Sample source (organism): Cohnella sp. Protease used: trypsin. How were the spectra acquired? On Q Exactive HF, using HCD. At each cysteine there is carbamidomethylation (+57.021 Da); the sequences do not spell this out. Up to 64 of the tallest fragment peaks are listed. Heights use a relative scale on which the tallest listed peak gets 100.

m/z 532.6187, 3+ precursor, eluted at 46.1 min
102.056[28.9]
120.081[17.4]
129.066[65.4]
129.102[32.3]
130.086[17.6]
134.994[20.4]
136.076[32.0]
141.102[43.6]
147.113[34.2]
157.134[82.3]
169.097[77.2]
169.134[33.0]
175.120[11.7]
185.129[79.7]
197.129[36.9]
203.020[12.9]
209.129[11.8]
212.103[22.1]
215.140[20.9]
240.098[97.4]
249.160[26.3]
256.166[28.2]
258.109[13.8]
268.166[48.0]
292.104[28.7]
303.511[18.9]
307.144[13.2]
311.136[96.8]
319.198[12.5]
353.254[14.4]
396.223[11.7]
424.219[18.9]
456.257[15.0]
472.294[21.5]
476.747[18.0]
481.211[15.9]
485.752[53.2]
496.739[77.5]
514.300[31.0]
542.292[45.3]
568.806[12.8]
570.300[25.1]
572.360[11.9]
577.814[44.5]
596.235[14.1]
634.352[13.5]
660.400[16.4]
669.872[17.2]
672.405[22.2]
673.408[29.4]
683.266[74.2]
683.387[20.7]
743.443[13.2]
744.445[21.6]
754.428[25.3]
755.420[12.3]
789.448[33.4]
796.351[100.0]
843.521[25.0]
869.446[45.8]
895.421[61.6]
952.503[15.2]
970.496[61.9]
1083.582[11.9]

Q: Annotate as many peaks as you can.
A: y1 +K (147.11); y3 +TA (319.20); y4 +H (456.26); y5 +N (570.30); y6 +L (683.39); y7 +A (754.43); y8 +D (869.45); y9 +T (970.50); y9++ (485.75); y10 +L (1083.58); y10++ (542.29); y11++ +A (577.81); y12++ +L (634.35); y13++ +A (669.87); b2 +EQ (258.11); y1-H2O (129.10); y1-NH3 (130.09); y9-H2O++ (476.75); y11-H2O++ (568.81); b2-H2O (240.10); b3-H2O (311.14); b4-H2O (424.22); a1 (102.06); ALA internal (256.17)

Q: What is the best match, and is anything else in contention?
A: EQALALTDALNHTAK
Match confidence: 99%
Alternative assignments: none close

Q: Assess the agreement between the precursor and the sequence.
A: m/z (calc) = 532.6178; error = +1.7 ppm.